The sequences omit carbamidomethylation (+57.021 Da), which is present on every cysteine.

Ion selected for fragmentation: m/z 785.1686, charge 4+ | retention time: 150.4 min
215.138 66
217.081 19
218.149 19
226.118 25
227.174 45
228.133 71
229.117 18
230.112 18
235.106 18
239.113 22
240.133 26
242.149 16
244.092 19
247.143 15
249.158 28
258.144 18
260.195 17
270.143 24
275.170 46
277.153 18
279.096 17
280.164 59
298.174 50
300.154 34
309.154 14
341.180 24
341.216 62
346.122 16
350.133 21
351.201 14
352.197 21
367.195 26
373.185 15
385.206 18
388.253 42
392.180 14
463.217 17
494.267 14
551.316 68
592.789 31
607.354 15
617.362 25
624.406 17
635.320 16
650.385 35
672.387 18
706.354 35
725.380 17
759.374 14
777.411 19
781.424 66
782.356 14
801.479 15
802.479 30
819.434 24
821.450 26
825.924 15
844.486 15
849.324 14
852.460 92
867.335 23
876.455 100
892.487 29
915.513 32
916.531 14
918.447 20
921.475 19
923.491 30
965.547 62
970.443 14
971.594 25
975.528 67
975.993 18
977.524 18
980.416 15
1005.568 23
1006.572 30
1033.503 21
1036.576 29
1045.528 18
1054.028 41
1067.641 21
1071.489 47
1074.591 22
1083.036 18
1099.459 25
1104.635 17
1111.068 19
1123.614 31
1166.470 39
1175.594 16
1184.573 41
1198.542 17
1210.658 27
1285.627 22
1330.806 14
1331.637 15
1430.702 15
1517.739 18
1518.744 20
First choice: TLSEEKPDGNIFVSPLSISSALAMVYLGAK, probability 99%
Modified residues: none; Molecular formula: C141H229N33O45S; Calculated mass: 3136.6366 Da; Error: +2.8 ppm; Protein match: Leukocyte elastase inhibitor (SERPINB1, A0A671VW89); Residues: 75-104; Organism: Sparus aurata; Observed mass: 3136.645 Da; Residues whose order the peaks leave open: T1-L2, S3-N10, P15-S19, A29-K30
Fragment matches: 215.138 b2, 218.149 y2, 242.149 internal LGA, 258.144 y3-NH3, 275.170 y3, 280.164 internal SPL-H2O, 298.174 internal SPL, 341.180 internal KPD, 346.122 internal SEE, 385.206 internal SPLS, 388.253 y4, 551.316 y5, 592.789 b11++, 650.385 y6, 759.374 b14++, 781.424 y7, 852.460 y8, 965.547 y9, 1036.576 y10, 1071.489 b10, 1123.614 y11, 1184.573 b11, 1331.637 b12, 1430.702 b13, 1517.739 b14, 1518.744 b14 isotope

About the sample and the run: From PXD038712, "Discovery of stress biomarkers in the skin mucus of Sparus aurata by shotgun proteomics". In terms of species, the sample is from Sparus aurata. The sample: material: skin mucus; treatment: hypoxia. The digest was prepared with trypsin. The mass spectrometer was Q Exactive.